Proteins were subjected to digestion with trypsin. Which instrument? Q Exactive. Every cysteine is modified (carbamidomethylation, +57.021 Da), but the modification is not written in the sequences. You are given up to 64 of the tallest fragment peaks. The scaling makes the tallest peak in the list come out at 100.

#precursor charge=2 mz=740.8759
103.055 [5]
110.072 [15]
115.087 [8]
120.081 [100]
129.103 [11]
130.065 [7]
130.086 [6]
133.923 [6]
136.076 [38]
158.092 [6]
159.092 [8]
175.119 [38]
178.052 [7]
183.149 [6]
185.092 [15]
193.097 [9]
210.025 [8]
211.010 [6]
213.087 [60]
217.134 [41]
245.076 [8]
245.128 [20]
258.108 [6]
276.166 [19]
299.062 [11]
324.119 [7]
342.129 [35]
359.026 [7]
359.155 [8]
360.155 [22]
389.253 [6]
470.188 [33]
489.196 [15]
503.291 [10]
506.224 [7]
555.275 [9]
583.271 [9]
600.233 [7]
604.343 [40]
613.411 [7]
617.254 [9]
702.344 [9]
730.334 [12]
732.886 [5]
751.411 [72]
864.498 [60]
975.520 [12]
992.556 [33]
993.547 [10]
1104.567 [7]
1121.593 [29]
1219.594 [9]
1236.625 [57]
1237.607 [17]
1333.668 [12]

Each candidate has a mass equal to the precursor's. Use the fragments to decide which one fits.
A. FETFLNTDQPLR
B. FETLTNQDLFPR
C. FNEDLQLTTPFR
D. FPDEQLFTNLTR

D, peptide FPDEQLFTNLTR. Matched b and y ions: 2 for A, 2 for B, 2 for C and 16 for D.

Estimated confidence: 99%
Marked peaks: [(175.119, "y1 +R"), (276.166, "y2 +T"), (389.253, "y3 +L"), (503.291, "y4 +N"), (604.343, "y5 +T"), (751.411, "y6 +F"), (864.498, "y7 +L"), (992.556, "y8 +Q"), (1121.593, "y9 +E"), (1236.625, "y10 +D"), (1333.668, "y11 +P"), (245.128, "b2 +FP"), (360.155, "b3 +D"), (489.196, "b4 +E"), (617.254, "b5 +Q"), (730.334, "b6 +L"), (158.092, "y1-NH3"), (975.520, "y8-NH3"), (1104.567, "y9-NH3"), (1219.594, "y10-NH3"), (600.233, "b5-NH3"), (217.134, "a2"), (702.344, "a6"), (185.092, "int. PD-CO"), (213.087, "int. PD"), (245.076, "int. DE"), (258.108, "int. EQ"), (324.119, "int. PDE-H2O"), (342.129, "int. PDE"), (470.188, "int. PDEQ"), (583.271, "int. PDEQL"), (120.081, "imm(F)")]